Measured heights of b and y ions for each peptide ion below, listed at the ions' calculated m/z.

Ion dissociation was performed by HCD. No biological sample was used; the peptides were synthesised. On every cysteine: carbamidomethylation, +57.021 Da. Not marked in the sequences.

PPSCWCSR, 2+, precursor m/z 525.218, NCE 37
175.119[361] (y1)
195.113[38] (b2)
262.151[49] (y2)
422.182[195] (y3)
476.692[303] (y7^2)
608.261[256] (y4)
768.292[351] (y5)
855.324[931] (y6)
952.376[999] (y7)

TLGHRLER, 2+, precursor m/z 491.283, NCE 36
175.119[999] (y1)
215.139[127] (b2)
304.162[23] (y2)
355.706[45] (y5^2)
384.217[100] (y6^2)
417.246[123] (y3)
440.759[40] (y7^2)
565.320[35] (b5)
767.427[44] (y6)
807.447[172] (b7)

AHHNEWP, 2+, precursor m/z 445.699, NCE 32
116.071[999] (y1)
209.103[196] (b2)
295.128[161] (b5^2)
346.162[146] (b3)
460.205[171] (b4)
589.248[351] (b5)
775.327[116] (b6)

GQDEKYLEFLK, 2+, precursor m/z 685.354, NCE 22
147.113[724] (y1)
186.087[501] (b2)
260.197[463] (y2)
301.114[350] (b3)
407.265[773] (y3)
430.157[527] (b4)
535.300[693] (y8^2)
536.308[413] (y4)
592.814[924] (y9^2)
649.392[192] (y5)
656.843[169] (y10^2)
812.455[887] (y6)
834.399[326] (b7)
940.550[594] (y7)
963.442[897] (b8)
1069.593[386] (y8)
1110.510[518] (b9)
1184.620[857] (y9)
1223.594[999] (b10)

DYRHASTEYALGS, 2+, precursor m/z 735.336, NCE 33
106.050[21] (y1)
163.071[63] (y2)
276.155[52] (y3)
279.098[5] (b2)
347.193[13] (y4)
365.667[41] (b6^2)
416.191[74] (b7^2)
435.199[47] (b3)
480.712[999] (b8^2)
510.256[6] (y5)
562.244[869] (b9^2)
572.258[41] (b4)
597.762[545] (b10^2)
643.295[78] (b5)
654.304[35] (b11^2)
682.815[20] (b12^2)
730.327[47] (b6)
831.374[29] (b7)
960.417[271] (b8)
1123.480[89] (b9)
1191.575[3] (y11)
1194.517[232] (b10)
1307.601[19] (b11)

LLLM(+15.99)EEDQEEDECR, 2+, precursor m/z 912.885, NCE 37
175.119[235] (y1)
227.175[999] (b2)
335.150[510] (y2)
340.259[229] (b3)
464.192[719] (y3)
487.295[58] (b4)
579.219[329] (y4)
708.262[397] (y5)
837.304[370] (y6)
965.363[542] (y7)
1080.390[542] (y8)
1209.432[450] (y9)
1338.475[568] (y10)
1485.510[56] (y11)

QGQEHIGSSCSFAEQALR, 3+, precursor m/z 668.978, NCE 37
175.119[364] (y1)
186.087[74] (b2)
288.203[105] (y2)
344.193[60] (y6^2)
359.240[164] (y3)
462.712[19] (b9^2)
487.299[395] (y4)
580.247[81] (b5)
616.341[567] (y5)
687.378[999] (y6)
693.331[61] (b6)
834.447[377] (y7)
837.385[23] (b8)
921.479[410] (y8)
1081.510[98] (y9)
1312.595[116] (y12)

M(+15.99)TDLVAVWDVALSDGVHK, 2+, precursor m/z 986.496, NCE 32
147.113[37] (y1)
249.090[586] (b2)
284.172[343] (y2)
364.117[894] (b3)
383.240[42] (y3)
440.262[487] (y4)
477.201[787] (b4)
555.289[164] (y5)
576.270[258] (b5)
642.321[386] (y6)
647.307[391] (b6)
746.375[147] (b7)
755.405[266] (y7)
826.442[321] (y8)
925.510[294] (y9)
1040.537[367] (y10)
1226.616[999] (y11)
1325.685[503] (y12)
1396.722[948] (y13)
1495.790[230] (y14)
1608.874[50] (y15)

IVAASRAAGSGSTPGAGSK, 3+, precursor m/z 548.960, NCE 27
147.113[4] (y1)
213.160[140] (b2)
234.145[2] (y2)
258.642[12] (y6^2)
284.197[17] (b3)
291.166[5] (y3)
309.166[2] (y7^2)
335.206[2] (b7^2)
355.234[3] (b4)
362.203[2] (y4)
399.235[2] (b9^2)
419.225[2] (y5)
453.220[1] (y11^2)
516.278[46] (y6)
598.367[1] (b6)
602.307[5] (y14^2)
617.325[8] (y7)
645.823[30] (y15^2)
681.342[91] (y16^2)
704.357[6] (y8)
716.861[999] (y17^2)
740.441[4] (b8)
761.379[10] (y9)
766.395[137] (y18^2)
797.463[2] (b9)
848.411[3] (y10)
884.495[4] (b10)
905.432[7] (y11)
941.516[2] (b11)

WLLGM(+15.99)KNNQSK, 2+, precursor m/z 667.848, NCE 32
147.113[276] (y1)
234.145[278] (y2)
300.171[999] (b2)
362.203[24] (y3)
413.255[89] (b3)
430.228[30] (b7^2)
461.724[165] (y8^2)
476.246[102] (y4)
518.266[521] (y9^2)
574.808[146] (y10^2)
590.289[219] (y5)
718.384[190] (y6)
859.449[245] (b7)
865.420[82] (y7)
922.441[489] (y8)
1035.525[514] (y9)
1148.609[44] (y10)